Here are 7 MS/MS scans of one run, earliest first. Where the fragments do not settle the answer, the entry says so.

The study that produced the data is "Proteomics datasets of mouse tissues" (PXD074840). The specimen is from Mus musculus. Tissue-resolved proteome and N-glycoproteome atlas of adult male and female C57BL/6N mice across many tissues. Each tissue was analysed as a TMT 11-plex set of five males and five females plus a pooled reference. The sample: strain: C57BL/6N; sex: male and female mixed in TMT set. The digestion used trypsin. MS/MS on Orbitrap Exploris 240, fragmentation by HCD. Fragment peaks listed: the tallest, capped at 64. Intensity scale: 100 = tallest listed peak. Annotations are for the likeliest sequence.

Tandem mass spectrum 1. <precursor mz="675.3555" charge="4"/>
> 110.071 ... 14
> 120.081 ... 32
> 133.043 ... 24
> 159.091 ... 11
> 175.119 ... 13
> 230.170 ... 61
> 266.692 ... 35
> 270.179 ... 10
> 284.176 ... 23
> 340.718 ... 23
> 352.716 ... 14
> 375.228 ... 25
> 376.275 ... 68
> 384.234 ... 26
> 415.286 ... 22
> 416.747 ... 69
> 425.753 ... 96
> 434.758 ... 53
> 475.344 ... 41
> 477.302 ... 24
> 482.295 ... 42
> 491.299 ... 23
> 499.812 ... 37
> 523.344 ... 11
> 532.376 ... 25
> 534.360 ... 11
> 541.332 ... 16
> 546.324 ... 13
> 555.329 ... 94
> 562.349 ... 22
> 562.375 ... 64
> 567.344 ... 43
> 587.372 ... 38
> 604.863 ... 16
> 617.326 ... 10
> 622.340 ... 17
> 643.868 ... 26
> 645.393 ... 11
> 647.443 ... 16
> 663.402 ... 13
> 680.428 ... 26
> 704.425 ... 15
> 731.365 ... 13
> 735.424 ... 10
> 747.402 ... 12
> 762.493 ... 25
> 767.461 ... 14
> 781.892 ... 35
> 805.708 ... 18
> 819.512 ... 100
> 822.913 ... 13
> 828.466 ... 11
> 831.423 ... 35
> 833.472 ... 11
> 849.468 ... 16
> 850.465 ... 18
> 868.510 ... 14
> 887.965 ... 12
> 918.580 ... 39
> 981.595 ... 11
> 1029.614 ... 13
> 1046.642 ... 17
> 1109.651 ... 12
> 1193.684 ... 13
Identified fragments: {"y1 +R": 175.119, "y2 +K(+229.16)": 532.376, "y2++": 266.692, "y4 +GD": 704.425, "y4++": 352.716, "y8++": 617.326, "y10++ +NN": 731.365, "y11++ +T": 781.892, "y12++ +V": 831.423, "y13++ +I": 887.965, "b2 +K(+229.16)G": 415.286, "b3 +F": 562.349, "b4 +T": 663.402, "y12-NH3++": 822.913, "b4-H2O": 645.393, "a3": 534.360, "F immonium": 120.081, "C(cam) immonium": 133.043, "W immonium": 159.091, "intact tag": 230.170}
Likeliest peptide: K(+229.16)GFTTC(+57.02)IVTNNWLDDGDK(+229.16)R
P(correct): 98%
Competing matches: -
Share of listed intensity explained: 25%; Backbone bonds with an ion: 11 of 18; Source protein: Bifunctional epoxide hydrolase 2 (Ephx2, P34914); Residues whose order the peaks leave open: K1-G2, T5-C6, W12-D15, G16-D17

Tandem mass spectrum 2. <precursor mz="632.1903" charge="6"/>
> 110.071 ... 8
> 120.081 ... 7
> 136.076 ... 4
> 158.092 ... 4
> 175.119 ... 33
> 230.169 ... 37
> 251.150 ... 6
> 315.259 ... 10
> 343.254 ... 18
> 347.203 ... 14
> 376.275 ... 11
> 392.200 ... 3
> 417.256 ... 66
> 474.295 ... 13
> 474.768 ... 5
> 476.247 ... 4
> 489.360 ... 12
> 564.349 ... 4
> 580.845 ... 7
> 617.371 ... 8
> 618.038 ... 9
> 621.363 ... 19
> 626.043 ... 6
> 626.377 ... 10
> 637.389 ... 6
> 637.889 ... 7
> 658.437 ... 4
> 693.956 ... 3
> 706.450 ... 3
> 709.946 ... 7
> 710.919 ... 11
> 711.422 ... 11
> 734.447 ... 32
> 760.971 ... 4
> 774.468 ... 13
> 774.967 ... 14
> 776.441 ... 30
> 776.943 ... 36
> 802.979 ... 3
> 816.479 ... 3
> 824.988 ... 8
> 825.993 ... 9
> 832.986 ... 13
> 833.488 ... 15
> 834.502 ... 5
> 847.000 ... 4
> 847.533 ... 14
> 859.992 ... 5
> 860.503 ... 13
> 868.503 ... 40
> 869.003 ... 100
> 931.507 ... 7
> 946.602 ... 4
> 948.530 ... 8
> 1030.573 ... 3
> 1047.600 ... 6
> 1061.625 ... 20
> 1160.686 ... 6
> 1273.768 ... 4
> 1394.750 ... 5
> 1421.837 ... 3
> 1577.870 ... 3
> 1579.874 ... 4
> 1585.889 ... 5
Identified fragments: {"y1 +K(+229.16)": 376.275, "y2 +I": 489.360, "y7++": 658.437, "y8++ +A": 693.956, "b2 +IH": 251.150, "b5 +TIV": 564.349, "H immonium": 110.071, "intact tag": 230.169}
Likeliest peptide: IHTIVISVQHNEDITLEAMQEALK(+229.16)EQVIK(+229.16)
P(correct): 60%
Competing matches: something else (confidence 40%)

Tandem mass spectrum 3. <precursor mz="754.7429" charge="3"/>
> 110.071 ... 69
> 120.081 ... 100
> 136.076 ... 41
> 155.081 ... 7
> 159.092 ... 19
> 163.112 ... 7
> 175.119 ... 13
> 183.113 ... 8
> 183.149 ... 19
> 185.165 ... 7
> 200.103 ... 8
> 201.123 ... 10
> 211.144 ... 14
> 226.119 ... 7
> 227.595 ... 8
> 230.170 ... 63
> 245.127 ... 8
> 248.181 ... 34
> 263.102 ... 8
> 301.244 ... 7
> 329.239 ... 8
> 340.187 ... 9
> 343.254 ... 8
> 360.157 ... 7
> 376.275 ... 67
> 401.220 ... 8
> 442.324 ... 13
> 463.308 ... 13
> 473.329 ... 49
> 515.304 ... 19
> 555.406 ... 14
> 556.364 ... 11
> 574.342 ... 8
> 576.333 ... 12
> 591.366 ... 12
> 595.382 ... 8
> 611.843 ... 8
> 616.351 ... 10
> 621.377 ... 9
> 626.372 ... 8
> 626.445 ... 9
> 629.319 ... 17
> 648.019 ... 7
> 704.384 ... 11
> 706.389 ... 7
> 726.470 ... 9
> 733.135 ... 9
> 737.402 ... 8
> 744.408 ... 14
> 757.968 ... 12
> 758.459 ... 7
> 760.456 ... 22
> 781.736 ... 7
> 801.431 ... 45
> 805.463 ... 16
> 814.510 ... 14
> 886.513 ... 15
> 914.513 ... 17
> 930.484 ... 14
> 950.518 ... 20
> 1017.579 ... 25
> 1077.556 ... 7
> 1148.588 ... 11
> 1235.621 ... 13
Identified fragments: {"y1 +R": 175.119, "y5": 629.319, "y8 +STI": 930.484, "y9 +F": 1077.556, "y10 +A": 1148.588, "y11 +S": 1235.621, "b1 +(+229.16)-L": 343.254, "b3 +GN(+0.98)": 515.304, "b4 +T": 616.351, "b5 +Q": 744.408, "b6 +G": 801.431, "b7 +I": 914.513, "H immonium": 110.071, "F immonium": 120.081, "intact tag": 230.170}
Likeliest peptide: (+229.16)-LGN(+0.98)TQGIISAFSTIMSVHR
P(correct): 98%
Competing matches: -
Share of listed intensity explained: 38%; Backbone bonds with an ion: 12 of 18; Source protein: ATP synthase peripheral stalk subunit OSCP, mitochondrial (Atp5po, Q9DB20); Residues whose order the peaks leave open: G2-N3, S12-I14, M15-H18

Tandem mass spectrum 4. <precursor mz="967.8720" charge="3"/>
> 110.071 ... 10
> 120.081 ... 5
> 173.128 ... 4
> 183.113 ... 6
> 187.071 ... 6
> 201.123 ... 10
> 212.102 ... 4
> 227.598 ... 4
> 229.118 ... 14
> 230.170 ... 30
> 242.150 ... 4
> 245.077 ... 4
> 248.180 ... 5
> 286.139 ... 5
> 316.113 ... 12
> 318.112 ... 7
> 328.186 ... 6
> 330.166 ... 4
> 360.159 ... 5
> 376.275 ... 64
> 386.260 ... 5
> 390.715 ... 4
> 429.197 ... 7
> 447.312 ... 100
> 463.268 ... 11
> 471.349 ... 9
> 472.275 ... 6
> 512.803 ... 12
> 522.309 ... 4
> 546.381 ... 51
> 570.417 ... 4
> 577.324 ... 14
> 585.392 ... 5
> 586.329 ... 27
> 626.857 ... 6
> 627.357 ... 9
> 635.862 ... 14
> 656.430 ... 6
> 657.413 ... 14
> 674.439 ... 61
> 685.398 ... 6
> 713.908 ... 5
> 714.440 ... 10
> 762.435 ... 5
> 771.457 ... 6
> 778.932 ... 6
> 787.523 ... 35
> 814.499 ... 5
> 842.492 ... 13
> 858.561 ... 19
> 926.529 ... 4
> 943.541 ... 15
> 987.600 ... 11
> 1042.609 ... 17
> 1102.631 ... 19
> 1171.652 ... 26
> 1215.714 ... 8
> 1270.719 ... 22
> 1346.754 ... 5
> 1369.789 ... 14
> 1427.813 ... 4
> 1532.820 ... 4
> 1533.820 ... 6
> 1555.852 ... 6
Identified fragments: {"y1 +K(+229.16)": 376.275, "y2 +A": 447.312, "y3 +V": 546.381, "y4 +Q": 674.439, "y5 +I": 787.523, "y6 +A": 858.561, "y7 +E": 987.600, "y8 +D": 1102.631, "y9 +L": 1215.714, "y10 +M": 1346.754, "y12 +GE": 1532.820, "b2 +LK(+229.16)": 471.349, "b3 +N": 585.392, "b4 +E": 714.440, "b5 +G": 771.457, "b6 +A": 842.492, "b7 +T": 943.541, "b7++": 472.275, "b8 +V": 1042.609, "b9 +E": 1171.652, "b9++": 586.329, "b10 +V": 1270.719, "b10++": 635.862, "b11 +V": 1369.789, "b11++": 685.398, "b12++ +G": 713.908, "b13 +E": 1555.852, "y4-H2O": 656.430, "y4-NH3": 657.413, "b7-H2O++": 463.268, "b8-H2O++": 512.803, "b9-H2O++": 577.324, "b10-H2O++": 626.857, "a6": 814.499, "internal-TV-CO": 173.128, "internal-TV-H2O": 183.113, "internal-EG": 187.071, "internal-TV": 201.123, "internal-VE": 229.118, "internal-IQ": 242.150, "internal-DE": 245.077, "internal-VGE": 286.139, "internal-DEA": 316.113, "internal-GEM": 318.112, "internal-VEV": 328.186, "internal-TVE": 330.166, "internal-MLD": 360.159, "internal-LDEA": 429.197, "intact tag": 230.170, "y12 iso1": 1533.820}
Likeliest peptide: LK(+229.16)NEGATVEVVGEMLDEAIQVAK(+229.16)
P(correct): 98%
Competing matches: -
Share of listed intensity explained: 91%; Backbone bonds with an ion: 21 of 22; Source protein: L-serine dehydratase/L-threonine deaminase (Sds, Q8VBT2); Residues whose order the peaks leave open: L1-K2

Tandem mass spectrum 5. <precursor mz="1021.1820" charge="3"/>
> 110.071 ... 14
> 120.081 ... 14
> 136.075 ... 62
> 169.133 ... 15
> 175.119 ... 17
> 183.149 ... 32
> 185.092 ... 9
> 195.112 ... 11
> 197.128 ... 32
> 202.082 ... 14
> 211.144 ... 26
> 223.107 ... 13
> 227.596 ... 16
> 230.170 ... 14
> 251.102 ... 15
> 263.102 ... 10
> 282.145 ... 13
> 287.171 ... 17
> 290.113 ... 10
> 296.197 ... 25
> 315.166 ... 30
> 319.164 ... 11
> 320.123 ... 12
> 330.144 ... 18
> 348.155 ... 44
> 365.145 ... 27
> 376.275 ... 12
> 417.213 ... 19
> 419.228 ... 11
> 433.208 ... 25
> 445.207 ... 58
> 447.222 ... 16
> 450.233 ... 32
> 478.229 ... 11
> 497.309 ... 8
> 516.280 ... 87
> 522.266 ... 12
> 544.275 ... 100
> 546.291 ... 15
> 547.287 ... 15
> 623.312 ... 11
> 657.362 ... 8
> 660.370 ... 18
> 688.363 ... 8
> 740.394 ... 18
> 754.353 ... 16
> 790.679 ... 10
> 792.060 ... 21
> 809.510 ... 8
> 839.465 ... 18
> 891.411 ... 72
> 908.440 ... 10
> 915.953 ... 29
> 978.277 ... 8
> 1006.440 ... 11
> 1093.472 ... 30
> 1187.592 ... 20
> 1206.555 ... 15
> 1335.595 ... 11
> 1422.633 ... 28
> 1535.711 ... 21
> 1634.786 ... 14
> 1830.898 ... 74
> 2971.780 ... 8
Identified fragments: {"y1 +R": 175.119, "y4 +FAE": 522.266, "y5 +T": 623.312, "y6 +M": 754.353, "y7 +H": 891.411, "y8 +D": 1006.440, "y9 +S": 1093.472, "y10 +L": 1206.555, "y11 +E": 1335.595, "y12 +S": 1422.633, "y13 +L": 1535.711, "y14 +V": 1634.786, "y16 +PV": 1830.898, "y16++": 915.953, "y21++": 1187.592, "b2 +YS": 251.102, "b4 +GG": 365.145, "b5 +L": 478.229, "b7 +PL": 688.363, "b3-H2O": 290.113, "a2": 223.107, "a5": 450.233, "a7": 660.370, "internal-SGG": 202.082, "internal-PPS": 282.145, "internal-VPV": 296.197, "internal-SGGL": 315.166, "internal-PSY-H2O": 330.144, "internal-PSY": 348.155, "internal-PPSY": 445.207, "internal-PSYV": 447.222, "internal-PPSYV": 544.275, "H immonium": 110.071, "F immonium": 120.081, "Y immonium": 136.075}
Likeliest peptide: YSGGLPLPPSYVPVVLSELSDHMTFAER
P(correct): 99%
Competing matches: -
Share of listed intensity explained: 64%; Backbone bonds with an ion: 17 of 27; Source protein: UDP-glucuronosyltransferase (Ugt2b1, Q8R084); Residues whose order the peaks leave open: Y1-S2, P6-L7, P8-V12, P13-V14, F25-E27

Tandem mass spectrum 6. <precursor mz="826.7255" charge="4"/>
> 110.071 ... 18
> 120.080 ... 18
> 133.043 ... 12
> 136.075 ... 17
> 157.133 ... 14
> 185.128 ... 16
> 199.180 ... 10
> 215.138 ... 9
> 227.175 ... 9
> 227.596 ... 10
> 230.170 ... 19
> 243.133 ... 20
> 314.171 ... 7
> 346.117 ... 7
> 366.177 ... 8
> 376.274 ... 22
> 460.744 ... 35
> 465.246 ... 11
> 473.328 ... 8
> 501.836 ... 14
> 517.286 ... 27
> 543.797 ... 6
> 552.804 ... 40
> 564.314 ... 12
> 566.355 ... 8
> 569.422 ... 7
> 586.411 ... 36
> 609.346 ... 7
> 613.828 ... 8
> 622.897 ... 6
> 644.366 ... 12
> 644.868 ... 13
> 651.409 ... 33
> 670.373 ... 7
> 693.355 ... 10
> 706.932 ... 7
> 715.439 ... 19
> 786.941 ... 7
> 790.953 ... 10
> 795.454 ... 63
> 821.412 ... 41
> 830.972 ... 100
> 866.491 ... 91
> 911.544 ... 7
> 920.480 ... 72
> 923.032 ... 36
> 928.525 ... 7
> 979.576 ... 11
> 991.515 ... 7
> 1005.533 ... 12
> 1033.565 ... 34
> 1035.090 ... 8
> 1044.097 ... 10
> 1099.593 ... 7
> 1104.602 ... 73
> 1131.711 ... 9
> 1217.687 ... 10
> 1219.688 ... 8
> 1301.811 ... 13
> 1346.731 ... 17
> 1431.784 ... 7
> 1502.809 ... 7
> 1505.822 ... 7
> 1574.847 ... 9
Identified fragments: {"y1 +K(+229.16)": 376.274, "y3 +PL": 586.411, "y6++ +FLR": 501.836, "y7 +E": 1131.711, "y7++": 566.355, "y8++ +I": 622.897, "y9 +G": 1301.811, "y9++": 651.409, "y10++ +Q": 715.439, "y11++ +C(+57.02)": 795.454, "y12++ +A": 830.972, "y13++ +A": 866.491, "y14++ +L": 923.032, "y15++ +L": 979.576, "y16++ +E": 1044.097, "b4": 465.246, "b5 +V": 564.314, "b6 +E": 693.355, "b7 +Q": 821.412, "b8 +V": 920.480, "b8++": 460.744, "b9 +L": 1033.565, "b9++": 517.286, "b10 +A": 1104.602, "b10++": 552.804, "b11 +I": 1217.687, "b11++": 609.346, "b12 +E": 1346.731, "y16-H2O++": 1035.090, "b10-H2O++": 543.797, "internal-LA-CO": 157.133, "internal-LA": 185.128, "internal-LL-CO": 199.180, "internal-IE-CO": 215.138, "internal-LL": 227.175, "internal-IE": 243.133, "internal-AIE": 314.171, "internal-C(+57.02)QG": 346.117, "internal-VEH": 366.177, "H immonium": 110.071, "F immonium": 120.080, "C(cam) immonium": 133.043, "intact tag": 230.170}
Likeliest peptide: VVEHVEQVLAIELLAAC(+57.02)QGIEFLRPLK(+229.16)
P(correct): 99%
Competing matches: -
Share of listed intensity explained: 85%; Backbone bonds with an ion: 20 of 26; Source protein: Histidine ammonia-lyase (Hal, P35492); Residues whose order the peaks leave open: V1-H4, F22-R24, P25-L26

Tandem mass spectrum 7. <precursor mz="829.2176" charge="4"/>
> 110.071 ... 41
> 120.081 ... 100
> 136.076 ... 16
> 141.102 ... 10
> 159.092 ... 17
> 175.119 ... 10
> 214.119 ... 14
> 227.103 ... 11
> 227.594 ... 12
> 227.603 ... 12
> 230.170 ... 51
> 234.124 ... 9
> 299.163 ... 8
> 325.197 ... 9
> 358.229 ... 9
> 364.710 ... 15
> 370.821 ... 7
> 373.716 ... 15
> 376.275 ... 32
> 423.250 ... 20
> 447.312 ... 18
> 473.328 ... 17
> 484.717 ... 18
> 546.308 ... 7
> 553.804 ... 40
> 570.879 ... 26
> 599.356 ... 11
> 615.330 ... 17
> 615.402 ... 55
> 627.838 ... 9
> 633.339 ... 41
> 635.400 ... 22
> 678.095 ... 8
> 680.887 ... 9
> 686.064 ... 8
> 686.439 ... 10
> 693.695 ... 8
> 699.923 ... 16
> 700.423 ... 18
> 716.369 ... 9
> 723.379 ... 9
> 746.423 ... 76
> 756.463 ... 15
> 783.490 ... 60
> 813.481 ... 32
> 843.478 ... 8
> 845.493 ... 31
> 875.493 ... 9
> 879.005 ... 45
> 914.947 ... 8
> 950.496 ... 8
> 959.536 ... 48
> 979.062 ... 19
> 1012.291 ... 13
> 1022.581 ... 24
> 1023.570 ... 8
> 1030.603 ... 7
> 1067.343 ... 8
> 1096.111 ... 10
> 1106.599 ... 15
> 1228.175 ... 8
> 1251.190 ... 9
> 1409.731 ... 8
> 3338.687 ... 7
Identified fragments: {"y1 +K(+229.16)": 376.275, "y2 +A": 447.312, "y4 +PA": 615.402, "y5 +A": 686.439, "y6 +P": 783.490, "y7++ +K(+229.16)": 570.879, "y8++ +E": 635.400, "y9++ +E": 699.923, "y10++ +L": 756.463, "y11++ +N": 813.481, "b4": 546.308, "b5 +S": 633.339, "b6 +L": 746.423, "b7 +V": 845.493, "b8 +N": 959.536, "b9 +F": 1106.599, "b5-H2O": 615.330, "b12-H2O": 1409.731, "internal-VN": 214.119, "F immonium": 120.081, "intact tag": 230.170, "y9++ iso1": 700.423}
Likeliest peptide: (+229.16)-SAGTSLVNFFSSLM(+15.99)NLEEK(+229.16)PAPAAK(+229.16) picked at isotope +1
P(correct): 90%
Competing matches: -
Share of listed intensity explained: 56%; Backbone bonds with an ion: 16 of 24; Source protein: Apolipoprotein A-II (Apoa2, P09813); Residues whose order the peaks leave open: S1-T4, F10-M14, P22-A23